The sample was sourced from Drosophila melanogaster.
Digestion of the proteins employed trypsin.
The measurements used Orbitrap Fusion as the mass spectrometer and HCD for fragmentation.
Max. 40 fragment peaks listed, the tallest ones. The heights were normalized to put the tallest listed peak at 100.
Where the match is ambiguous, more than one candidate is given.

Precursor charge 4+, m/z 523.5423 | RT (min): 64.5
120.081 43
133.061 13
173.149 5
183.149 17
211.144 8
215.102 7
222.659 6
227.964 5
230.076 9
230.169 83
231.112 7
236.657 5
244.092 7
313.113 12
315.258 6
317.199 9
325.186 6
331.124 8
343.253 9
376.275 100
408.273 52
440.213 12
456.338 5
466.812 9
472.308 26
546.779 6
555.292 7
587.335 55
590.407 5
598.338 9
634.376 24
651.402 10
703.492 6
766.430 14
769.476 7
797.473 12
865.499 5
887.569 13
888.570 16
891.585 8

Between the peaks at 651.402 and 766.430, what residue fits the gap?
The difference is 115.028, which corresponds to aspartate (D), residue mass 115.027.

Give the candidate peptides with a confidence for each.
NK[+229.1629]DPLNDTVVDQFK[+229.1629]
Confidence: 99%

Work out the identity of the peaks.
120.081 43 immonium F
133.061 13 unassigned
173.149 5 unassigned
183.149 17 int PL-CO
211.144 8 int PL
215.102 7 int VD
222.659 6 unassigned
227.964 5 unassigned
230.076 9 int ND
230.169 83 tag ion
231.112 7 unassigned
236.657 5 b(2)²⁺
244.092 7 int DQ
313.113 12 int NDT-H2O
315.258 6 unassigned
317.199 9 unassigned
325.186 6 int PLN
331.124 8 int NDT
343.253 9 unassigned
376.275 100 y(1)
408.273 52 unassigned
440.213 12 int DPLN
456.338 5 unassigned
466.812 9 unassigned
472.308 26 b(2)
546.779 6 unassigned
555.292 7 b(8)-H2O²⁺
587.335 55 b(3)
590.407 5 unassigned
598.338 9 unassigned
634.376 24 y(3)-NH3
651.402 10 y(3)
703.492 6 unassigned
766.430 14 y(4)
769.476 7 a(5)
797.473 12 b(5)
865.499 5 y(5)
887.569 13 unassigned
888.570 16 unassigned
891.585 8 unassigned

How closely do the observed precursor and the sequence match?
m/z (calc) = 523.5426; error = -0.6 ppm.

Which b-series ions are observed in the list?
b2, b3 and b5.

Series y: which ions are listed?
y1, y3, y4 and y5.